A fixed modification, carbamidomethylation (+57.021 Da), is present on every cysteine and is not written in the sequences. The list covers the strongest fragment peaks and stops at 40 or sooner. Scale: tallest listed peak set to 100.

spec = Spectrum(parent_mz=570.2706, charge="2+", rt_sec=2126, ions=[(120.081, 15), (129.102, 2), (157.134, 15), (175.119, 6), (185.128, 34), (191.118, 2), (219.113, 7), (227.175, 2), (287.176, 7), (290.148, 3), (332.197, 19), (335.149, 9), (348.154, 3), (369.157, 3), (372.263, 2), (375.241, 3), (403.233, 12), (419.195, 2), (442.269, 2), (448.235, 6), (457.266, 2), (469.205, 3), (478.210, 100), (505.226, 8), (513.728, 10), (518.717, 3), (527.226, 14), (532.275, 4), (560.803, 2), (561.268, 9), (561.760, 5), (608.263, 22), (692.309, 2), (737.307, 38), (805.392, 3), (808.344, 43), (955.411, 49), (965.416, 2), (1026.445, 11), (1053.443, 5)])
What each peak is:
m/z 175.119: y1
m/z 335.149: y2
m/z 448.235: y3
m/z 608.263: y4
m/z 737.307: y5
m/z 369.157: y5 2+
m/z 808.344: y6
m/z 955.411: y7
m/z 478.210: y7 2+
m/z 1026.445: y8
m/z 513.728: y8 2+
m/z 185.128: b2
m/z 332.197: b3
m/z 403.233: b4
m/z 532.275: b5
m/z 692.309: b6
m/z 805.392: b7
m/z 965.416: b8
m/z 469.205: y7-H2O 2+
m/z 157.134: a2
m/z 375.241: a4
m/z 561.268: p-H2O 2+
m/z 561.760: p-NH3 2+
m/z 191.118: int AF-CO
m/z 219.113: int AF
m/z 290.148: int AFA
m/z 348.154: int FAE
m/z 419.195: int AFAE
m/z 120.081: immonium F
Matches: {"LAFAECLCR": "99%"}
Modified residues: only the fixed ones | Theoretical neutral mass: 1138.5263 Da | Precursor mass error: +0.3 ppm | Bonds covered: 8 of 8 | Order taken from the database: none

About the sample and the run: Recorded for this sample: run type: standard. Precursors were fragmented using HCD. The sample consists of synthetic peptides.